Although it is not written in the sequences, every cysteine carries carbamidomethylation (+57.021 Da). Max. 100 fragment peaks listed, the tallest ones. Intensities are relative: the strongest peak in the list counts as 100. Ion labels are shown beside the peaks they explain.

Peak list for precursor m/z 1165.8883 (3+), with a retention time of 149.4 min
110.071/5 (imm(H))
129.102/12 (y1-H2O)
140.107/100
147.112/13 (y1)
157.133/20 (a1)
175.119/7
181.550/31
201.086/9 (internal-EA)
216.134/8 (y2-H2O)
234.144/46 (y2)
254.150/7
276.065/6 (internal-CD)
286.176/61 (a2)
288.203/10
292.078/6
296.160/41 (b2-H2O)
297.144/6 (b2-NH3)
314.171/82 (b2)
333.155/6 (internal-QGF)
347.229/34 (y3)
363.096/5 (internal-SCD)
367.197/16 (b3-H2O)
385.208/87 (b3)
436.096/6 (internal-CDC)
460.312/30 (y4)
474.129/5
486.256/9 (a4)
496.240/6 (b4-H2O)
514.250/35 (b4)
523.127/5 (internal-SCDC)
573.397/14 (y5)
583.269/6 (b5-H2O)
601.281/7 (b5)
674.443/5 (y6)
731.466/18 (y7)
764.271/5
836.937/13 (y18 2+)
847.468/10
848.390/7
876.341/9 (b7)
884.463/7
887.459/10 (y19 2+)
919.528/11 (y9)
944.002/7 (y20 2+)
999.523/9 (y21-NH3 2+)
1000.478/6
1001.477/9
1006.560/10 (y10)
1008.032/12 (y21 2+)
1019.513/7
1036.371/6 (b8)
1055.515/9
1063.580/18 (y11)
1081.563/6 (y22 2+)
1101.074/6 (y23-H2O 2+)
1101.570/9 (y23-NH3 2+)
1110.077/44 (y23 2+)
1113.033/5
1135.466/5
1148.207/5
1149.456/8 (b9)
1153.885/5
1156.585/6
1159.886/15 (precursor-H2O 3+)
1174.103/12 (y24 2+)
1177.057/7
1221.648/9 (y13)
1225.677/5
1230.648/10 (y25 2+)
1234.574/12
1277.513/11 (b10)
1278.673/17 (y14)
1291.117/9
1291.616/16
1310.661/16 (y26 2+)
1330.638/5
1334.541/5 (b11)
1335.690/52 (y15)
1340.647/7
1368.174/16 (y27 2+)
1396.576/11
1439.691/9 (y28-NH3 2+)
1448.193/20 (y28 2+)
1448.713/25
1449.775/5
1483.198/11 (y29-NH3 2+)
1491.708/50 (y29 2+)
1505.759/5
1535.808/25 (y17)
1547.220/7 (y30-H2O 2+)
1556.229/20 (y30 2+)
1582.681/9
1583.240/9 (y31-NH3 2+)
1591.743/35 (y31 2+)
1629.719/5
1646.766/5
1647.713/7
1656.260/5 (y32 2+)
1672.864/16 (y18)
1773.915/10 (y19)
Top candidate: K[Propionyl]EAESCDCLQGFQLTHSLGGGTGSGMGTLLISK
P(correct): 45%
Close rivals: K[Propionyl]EAESCDCLQGFQLTHSLGGGTGSGMGTLLLSK, 45%

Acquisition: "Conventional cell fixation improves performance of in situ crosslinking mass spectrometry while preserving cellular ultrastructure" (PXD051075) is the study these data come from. The study's record names Escherichia coli and Homo sapiens. The enzyme used for digestion was trypsin. The instrument was Orbitrap Eclipse, and the fragmentation method was HCD.